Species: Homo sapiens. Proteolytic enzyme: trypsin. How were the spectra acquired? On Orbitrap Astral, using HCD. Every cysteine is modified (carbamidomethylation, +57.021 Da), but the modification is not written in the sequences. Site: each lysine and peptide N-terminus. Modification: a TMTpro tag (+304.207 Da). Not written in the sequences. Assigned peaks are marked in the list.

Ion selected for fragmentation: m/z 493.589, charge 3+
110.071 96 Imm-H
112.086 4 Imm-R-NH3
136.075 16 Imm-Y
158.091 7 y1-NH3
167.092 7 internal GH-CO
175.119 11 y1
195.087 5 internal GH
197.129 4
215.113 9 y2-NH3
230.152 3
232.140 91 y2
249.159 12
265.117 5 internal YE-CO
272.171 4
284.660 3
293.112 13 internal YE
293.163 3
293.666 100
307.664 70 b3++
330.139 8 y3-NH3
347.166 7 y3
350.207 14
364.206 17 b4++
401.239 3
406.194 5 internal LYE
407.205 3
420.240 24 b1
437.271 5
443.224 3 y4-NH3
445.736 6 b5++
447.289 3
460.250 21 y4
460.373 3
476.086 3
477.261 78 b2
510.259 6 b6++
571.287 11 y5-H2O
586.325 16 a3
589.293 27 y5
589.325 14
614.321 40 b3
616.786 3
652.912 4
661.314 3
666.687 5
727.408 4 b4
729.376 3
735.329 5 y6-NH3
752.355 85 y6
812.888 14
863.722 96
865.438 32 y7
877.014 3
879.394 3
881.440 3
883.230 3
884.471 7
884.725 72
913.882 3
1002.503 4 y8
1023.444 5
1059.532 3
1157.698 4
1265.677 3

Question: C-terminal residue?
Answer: Arginine, i.e. R.

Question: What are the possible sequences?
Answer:
  DGHLYELDGR (99%)

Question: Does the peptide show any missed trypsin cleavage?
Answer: None present.